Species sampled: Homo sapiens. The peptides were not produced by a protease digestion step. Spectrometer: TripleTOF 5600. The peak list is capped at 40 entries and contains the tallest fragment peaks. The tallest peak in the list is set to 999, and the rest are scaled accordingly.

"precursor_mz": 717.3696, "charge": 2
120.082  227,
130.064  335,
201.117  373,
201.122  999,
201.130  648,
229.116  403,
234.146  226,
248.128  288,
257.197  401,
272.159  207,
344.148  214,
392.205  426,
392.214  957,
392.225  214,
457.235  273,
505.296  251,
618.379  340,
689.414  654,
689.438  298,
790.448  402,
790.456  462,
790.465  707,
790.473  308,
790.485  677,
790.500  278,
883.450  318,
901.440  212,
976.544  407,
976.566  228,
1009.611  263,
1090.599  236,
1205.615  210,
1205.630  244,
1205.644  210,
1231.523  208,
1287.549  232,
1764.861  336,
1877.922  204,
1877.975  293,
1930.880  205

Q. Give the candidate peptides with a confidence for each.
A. DLDNWTALISASK
Confidence: almost certain, 99%

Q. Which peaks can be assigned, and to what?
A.
| m/z | ion |
|---|---|
| 201.122 | a2 |
| 392.214 | y4 |
| 790.465 | y8 |
| 689.414 | y7 |
| 976.544 | y9 |
| 229.116 | b2 |
| 618.379 | y6 |
| 505.296 | y5 |
| 1090.599 | y10 |
| 234.146 | y2 |
| 344.148 | b3 |
| 1205.615 | y11 |
| 272.159 | int ISA |

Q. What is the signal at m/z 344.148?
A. The ion observed at m/z 344.148 is b3. It represents the first 3 residues (DLD), charge 1+.

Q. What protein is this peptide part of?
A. Kinase D-interacting substrate of 220 kDa (KIDINS220, Q9ULH0), residues 68 to 80.

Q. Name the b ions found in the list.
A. b2 and b3.

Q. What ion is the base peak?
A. The ion at m/z 201.122 is a2, corresponding to the first 2 residues (DL), charge 1+, minus CO.